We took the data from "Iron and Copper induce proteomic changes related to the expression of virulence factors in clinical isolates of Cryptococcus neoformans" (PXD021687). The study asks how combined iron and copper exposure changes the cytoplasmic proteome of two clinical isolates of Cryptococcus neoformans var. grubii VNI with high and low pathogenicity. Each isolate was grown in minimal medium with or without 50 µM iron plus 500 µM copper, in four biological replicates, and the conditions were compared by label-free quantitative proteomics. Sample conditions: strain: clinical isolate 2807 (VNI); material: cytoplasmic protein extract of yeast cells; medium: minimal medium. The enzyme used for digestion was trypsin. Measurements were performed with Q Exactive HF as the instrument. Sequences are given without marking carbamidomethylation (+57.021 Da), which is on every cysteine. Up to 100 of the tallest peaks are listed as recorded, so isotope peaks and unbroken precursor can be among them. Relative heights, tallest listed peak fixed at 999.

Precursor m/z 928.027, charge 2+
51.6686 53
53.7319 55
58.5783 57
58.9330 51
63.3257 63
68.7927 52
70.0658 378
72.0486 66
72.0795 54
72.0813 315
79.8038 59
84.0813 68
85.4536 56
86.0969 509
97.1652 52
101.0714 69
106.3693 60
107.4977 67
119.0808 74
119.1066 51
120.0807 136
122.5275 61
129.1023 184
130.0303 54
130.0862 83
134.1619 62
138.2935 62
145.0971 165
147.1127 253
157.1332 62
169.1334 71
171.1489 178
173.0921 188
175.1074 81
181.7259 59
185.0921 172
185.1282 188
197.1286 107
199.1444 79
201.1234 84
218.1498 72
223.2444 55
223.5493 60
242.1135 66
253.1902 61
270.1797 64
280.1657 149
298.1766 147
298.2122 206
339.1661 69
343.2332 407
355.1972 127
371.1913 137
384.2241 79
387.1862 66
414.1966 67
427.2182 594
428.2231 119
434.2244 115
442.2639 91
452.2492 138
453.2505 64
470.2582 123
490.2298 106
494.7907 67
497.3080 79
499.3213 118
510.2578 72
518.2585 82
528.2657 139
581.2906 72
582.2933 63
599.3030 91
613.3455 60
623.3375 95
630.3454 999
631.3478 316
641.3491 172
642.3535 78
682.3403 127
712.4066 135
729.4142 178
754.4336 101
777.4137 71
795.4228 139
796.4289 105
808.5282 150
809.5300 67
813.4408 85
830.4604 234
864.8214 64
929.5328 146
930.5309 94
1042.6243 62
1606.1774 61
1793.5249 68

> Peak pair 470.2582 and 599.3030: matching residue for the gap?
Taking the difference yields 129.0448, in agreement with glutamate (E), residue mass 129.0426.

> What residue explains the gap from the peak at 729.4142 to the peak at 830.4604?
Gap 101.0462: threonine (T), residue mass 101.0477.

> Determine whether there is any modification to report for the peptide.
No, there is none to report.

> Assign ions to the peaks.
P immonium (70.0658), V immonium (72.0813), K-NH3 immonium (84.0813), L/I immonium (86.0969), y1-H2O+ (129.1023), y1-NH3+ (130.0862), a2+ (145.0971), y1+ (147.1127), b2+ (173.0921), internal PSL-H2O (280.1657), internal PSL (298.1766), b4-H2O+ (339.1661), internal PVSA (355.1972), internal VSAE (387.1862), internal PSLE (427.2182), internal PSLE 13C (428.2231), y4+ (434.2244), a5+ (442.2639), b5-H2O+ (452.2492), b5-H2O+ 13C (453.2505), b5+ (470.2582), internal PSLET (528.2657), b6-H2O+ (581.2906), b6+ (599.3030), y6+ (630.3454), y6+ 13C (631.3478), internal PSLETL (641.3491), internal PSLETL 13C (642.3535), b7-H2O+ (682.3403), y7+ (729.4142), b8-H2O+ (795.4228), b8-H2O+ 13C (796.4289), b8+ (813.4408), y8+ (830.4604)

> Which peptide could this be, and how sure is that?
- TAPSLETLIVTVPVSAEK 0.98

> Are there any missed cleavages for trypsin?
No site was missed.

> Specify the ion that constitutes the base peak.
For m/z 630.3454, the assignment is y6+: the last 6 residues (PVSAEK), charge 1+.

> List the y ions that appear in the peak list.
y1, y4, y6, y7 and y8.

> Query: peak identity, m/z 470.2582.
Peak at m/z 470.2582, assigned b5+: the first 5 residues (TAPSL), charge 1+.